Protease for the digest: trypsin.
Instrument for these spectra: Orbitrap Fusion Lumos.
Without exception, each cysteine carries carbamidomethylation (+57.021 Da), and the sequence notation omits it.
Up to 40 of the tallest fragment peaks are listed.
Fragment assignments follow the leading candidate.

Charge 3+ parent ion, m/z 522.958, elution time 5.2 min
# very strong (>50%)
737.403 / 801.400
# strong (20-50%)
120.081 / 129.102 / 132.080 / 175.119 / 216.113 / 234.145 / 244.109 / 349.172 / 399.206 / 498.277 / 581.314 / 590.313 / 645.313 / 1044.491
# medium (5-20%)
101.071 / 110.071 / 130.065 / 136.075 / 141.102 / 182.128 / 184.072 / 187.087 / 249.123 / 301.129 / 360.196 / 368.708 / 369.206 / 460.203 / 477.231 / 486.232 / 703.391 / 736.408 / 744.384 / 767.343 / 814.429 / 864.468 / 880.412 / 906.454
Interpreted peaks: y2 (234.145); y3 (349.172); y4 (477.231); y5 (590.313); y6 (703.391); b7 (736.408); b7^2 (368.708); b8 (864.468); y1-H2O (129.102); y4-NH3 (460.203); y7-NH3 (814.429); b7-NH3^2 (360.196); Q immonium (101.071); H immonium (110.071)
Proposed peptides:
1) KLHGTAQQLLQDSK (0.90)
Modifications: none | Molecular formula: C67H115N21O22 | Matched intensity: 26% | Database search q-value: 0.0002 | Measured neutral mass: 1565.852 Da | Order taken from the database: K1-Q7, S13-K14